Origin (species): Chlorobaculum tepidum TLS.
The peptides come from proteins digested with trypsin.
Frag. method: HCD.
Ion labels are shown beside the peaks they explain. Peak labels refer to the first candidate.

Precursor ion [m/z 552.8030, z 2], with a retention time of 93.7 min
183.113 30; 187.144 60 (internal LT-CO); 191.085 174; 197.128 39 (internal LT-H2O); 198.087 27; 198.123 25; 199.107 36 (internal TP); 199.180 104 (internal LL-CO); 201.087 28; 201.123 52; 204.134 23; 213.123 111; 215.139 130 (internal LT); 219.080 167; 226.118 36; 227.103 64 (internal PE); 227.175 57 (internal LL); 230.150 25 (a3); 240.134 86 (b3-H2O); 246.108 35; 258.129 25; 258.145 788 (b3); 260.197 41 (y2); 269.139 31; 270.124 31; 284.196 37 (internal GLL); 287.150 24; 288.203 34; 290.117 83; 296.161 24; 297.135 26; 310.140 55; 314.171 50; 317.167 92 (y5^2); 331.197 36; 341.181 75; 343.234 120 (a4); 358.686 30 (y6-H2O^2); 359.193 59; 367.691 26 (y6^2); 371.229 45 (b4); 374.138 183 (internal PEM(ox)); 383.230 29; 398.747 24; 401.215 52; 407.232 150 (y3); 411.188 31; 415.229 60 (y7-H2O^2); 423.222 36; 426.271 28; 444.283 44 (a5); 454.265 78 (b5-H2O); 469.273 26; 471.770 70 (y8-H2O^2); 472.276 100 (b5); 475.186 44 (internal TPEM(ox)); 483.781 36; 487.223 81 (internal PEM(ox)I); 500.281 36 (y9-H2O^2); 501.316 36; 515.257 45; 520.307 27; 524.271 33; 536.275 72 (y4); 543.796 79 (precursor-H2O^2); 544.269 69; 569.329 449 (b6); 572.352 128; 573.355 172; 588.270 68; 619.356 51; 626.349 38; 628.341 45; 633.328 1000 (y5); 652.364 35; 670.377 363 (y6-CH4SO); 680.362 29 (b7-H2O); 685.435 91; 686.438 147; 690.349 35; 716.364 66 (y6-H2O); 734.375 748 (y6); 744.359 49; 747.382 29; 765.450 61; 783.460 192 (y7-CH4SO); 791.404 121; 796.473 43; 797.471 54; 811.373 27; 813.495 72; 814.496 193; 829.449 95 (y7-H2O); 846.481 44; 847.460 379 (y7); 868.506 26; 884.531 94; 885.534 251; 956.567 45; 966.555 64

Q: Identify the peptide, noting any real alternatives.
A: SGLLTPEM(ox)IK 99%
Likely also present: M(ox)AAQIANVLR, 2+, precursor 551.81. Ions: b2 219.080, y2 288.203, b3 290.117, y4 501.316, y5 572.352, y6 685.435, y7 813.495, y8 884.531